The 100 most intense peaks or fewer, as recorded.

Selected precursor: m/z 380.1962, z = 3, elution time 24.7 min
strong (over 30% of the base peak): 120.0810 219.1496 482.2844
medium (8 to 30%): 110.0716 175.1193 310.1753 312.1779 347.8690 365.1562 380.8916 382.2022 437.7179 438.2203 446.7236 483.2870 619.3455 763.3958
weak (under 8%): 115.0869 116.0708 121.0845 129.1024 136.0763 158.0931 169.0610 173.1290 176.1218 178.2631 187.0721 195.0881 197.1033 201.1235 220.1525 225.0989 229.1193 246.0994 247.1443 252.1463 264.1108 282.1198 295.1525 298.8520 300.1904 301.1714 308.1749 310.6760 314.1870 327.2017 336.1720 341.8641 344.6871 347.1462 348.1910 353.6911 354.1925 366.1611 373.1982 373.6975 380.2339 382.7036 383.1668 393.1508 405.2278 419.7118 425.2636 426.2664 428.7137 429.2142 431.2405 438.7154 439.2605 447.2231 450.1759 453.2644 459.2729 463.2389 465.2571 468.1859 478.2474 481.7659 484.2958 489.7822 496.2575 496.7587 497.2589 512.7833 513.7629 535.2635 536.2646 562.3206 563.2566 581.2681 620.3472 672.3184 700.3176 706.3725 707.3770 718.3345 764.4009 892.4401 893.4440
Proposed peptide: FVEGSHGIHR (confidence 0.99)
Elemental formula: C50H75N17O14
Monoisotopic mass: 1137.5679 Da
Share of listed intensity explained: 76%
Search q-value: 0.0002
Protein match: AP-2 complex subunit beta (AP2B1, P63010)
Protein positions: 581-590
Assignments: {"175.1193": "y1", "312.1779": "y2", "425.2636": "y3", "482.2844": "y4", "619.3455": "y5", "310.1753": "y5 2+", "706.3725": "y6", "353.6911": "y6 2+", "763.3958": "y7", "382.2022": "y7 2+", "892.4401": "y8", "446.7236": "y8 2+", "496.2575": "y9 2+", "247.1443": "b2", "158.0931": "y1-NH3", "295.1525": "y2-NH3", "465.2571": "y4-NH3", "344.6871": "y6-H2O 2+", "373.1982": "y7-H2O 2+", "437.7179": "y8-H2O 2+", "219.1496": "a2", "348.1910": "a3", "169.0610": "int EG-H2O", "187.0721": "int EG", "195.0881": "int HG", "197.1033": "int SH-CO", "201.1235": "int VE-CO", "225.0989": "int SH", "229.1193": "int VE", "264.1108": "int GSH-H2O", "282.1198": "int GSH", "308.1749": "int HGI", "110.0716": "imm(H)", "120.0810": "imm(F)", "121.0845": "imm(F) isotope", "176.1218": "y1 isotope", "220.1525": "a2 isotope", "310.6760": "y5 2+ isotope", "354.1925": "y6 2+ isotope", "373.6975": "y7-H2O 2+ isotope", "382.7036": "y7 2+ isotope", "426.2664": "y3 isotope", "438.2203": "y8-H2O 2+ isotope", "447.2231": "y8 2+ isotope", "483.2870": "y4 isotope", "496.7587": "y9 2+ isotope", "497.2589": "y9 2+ 2nd isotope", "620.3472": "y5 isotope", "707.3770": "y6 isotope", "764.4009": "y7 isotope", "893.4440": "y8 isotope"}

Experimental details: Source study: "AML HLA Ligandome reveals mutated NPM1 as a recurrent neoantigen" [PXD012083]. The sample was prepared from Homo sapiens. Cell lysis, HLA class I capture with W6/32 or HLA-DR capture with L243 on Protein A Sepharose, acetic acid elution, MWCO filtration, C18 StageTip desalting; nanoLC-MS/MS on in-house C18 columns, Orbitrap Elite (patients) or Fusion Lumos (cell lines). The sample: clinical group: acute myeloid leukemia; extract: HLA-bound peptides (immunoprecipitation). Proteolytic digestion was not part of the sample preparation. Fragmentation was done with HCD.